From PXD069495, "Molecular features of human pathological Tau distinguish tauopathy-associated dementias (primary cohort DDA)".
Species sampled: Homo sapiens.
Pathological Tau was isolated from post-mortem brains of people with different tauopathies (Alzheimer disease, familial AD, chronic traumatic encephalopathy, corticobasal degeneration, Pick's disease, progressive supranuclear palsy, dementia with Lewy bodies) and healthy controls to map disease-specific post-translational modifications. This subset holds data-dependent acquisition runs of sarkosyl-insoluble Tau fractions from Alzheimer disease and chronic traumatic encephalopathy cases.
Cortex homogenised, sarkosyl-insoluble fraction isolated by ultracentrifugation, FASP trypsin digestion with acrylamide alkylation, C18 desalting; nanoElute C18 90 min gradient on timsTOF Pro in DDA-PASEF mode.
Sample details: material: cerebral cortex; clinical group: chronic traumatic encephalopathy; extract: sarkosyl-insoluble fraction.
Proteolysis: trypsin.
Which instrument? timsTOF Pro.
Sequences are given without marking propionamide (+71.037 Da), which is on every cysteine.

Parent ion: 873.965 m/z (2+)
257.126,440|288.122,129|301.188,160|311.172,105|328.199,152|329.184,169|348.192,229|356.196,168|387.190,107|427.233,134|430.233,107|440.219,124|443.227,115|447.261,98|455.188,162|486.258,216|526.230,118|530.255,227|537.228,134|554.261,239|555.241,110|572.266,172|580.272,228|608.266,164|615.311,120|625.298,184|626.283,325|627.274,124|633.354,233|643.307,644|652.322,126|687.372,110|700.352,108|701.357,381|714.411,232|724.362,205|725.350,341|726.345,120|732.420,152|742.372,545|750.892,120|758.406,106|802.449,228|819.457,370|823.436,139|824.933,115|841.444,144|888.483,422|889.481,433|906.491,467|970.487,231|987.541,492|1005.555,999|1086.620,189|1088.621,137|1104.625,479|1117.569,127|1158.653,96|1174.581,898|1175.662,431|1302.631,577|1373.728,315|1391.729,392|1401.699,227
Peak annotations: 633.354 = y6; 732.420 = y7 +V; 819.457 = y8 +S; 906.491 = y9 +S; 1005.555 = y10 +V; 1104.625 = y11 +V; 1175.662 = y12 +A; 1391.729 = y14 +SE; 257.126 = b3 +ANA; 356.196 = b4 +V; 443.227 = b5 +S; 572.266 = b6 +E; 643.307 = b7 +A; 742.372 = b8 +V; 841.444 = b9 +V; 301.188 = y3-H2O; 714.411 = y7-H2O; 888.483 = y9-H2O; 987.541 = y10-H2O; 1086.620 = y11-H2O; 1158.653 = y12-NH3; 1373.728 = y14-H2O; 687.372 = y14-H2O++; 554.261 = b6-H2O; 555.241 = b6-NH3; 625.298 = b7-H2O; 626.283 = b7-NH3; 724.362 = b8-H2O; 725.350 = b8-NH3; 823.436 = b9-H2O; 328.199 = a4; 615.311 = a7; 387.190 = int AVSE; 889.481 = y9-H2O isotope
Hits:
  ANAVSEAVVSSVNTVATK	99%
Modifications: none; Cleavages seen: 10 of 17; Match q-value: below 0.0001; Neutral mass: 1745.915 Da; Order not fixed by the main ion series: A1-A3, N13-K18